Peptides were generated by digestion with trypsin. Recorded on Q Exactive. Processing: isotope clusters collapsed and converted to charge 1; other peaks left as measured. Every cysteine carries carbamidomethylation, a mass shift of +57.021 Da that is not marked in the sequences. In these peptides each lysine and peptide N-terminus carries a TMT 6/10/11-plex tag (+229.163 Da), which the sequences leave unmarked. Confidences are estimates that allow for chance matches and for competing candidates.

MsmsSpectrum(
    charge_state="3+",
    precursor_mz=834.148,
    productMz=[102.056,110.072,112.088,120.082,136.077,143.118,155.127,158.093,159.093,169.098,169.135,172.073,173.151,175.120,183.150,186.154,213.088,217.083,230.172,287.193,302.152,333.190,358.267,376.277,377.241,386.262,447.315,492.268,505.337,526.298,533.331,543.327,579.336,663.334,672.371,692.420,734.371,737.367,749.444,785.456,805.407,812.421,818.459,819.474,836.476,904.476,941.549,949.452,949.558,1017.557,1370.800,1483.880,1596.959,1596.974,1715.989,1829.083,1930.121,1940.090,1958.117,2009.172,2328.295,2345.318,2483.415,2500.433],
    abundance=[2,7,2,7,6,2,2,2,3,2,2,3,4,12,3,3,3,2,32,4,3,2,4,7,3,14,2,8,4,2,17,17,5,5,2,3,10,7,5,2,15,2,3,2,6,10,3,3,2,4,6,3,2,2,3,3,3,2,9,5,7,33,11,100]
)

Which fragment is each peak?
y1	175.120
y3	333.190
y5	543.327
y6	672.371
y7	785.456
y10	1370.800
y11	1483.880
y12	1596.959
y17	2009.172
b1	377.241
b2	492.268
b4	663.334
b5	734.371
b6	805.407
b7	904.476
b8	1017.557
b12	1715.989
b13	1829.083
b14	1958.117
y1-NH3	158.093
y5-NH3	526.298
b14-H2O	1940.090
a14	1930.121
precursor	2500.433
imm E	102.056
imm R-NH3	112.088
imm F	120.082
cleaved tag	230.172

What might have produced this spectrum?
FDGNAAVLLNNKLEPIGTR
Reliability: confident

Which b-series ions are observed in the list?
b1, b2, b4, b5, b6, b7, b8, b12, b13 and b14.

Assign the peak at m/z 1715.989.
The peak at m/z 1715.989 comes from b12, that is, the first 12 residues (FDGNAAVLLNNK), charge 1+.

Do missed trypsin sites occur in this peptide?
No cut occurred after K12, so the count is 1.